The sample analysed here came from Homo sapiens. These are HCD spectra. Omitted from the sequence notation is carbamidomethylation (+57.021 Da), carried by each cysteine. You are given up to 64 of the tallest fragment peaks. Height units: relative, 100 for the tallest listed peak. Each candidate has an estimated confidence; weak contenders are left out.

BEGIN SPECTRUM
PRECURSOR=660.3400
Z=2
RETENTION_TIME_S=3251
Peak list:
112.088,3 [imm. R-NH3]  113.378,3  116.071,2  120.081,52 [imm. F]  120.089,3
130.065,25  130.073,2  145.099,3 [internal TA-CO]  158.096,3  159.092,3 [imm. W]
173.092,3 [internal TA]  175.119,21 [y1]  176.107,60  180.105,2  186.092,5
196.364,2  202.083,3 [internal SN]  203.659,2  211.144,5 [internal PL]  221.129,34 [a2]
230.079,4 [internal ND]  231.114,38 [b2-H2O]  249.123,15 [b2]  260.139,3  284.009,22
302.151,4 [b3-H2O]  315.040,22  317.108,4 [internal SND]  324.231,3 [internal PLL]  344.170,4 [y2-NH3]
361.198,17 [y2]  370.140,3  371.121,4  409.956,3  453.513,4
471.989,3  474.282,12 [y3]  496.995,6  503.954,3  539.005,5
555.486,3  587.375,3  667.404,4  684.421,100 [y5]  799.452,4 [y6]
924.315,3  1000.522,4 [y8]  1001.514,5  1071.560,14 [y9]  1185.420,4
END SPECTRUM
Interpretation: FTASNDPLLWR (confident, 99%)
Formula: C61H90N16O17; Organism: Homo sapiens; Neutral mass: 1318.665 Da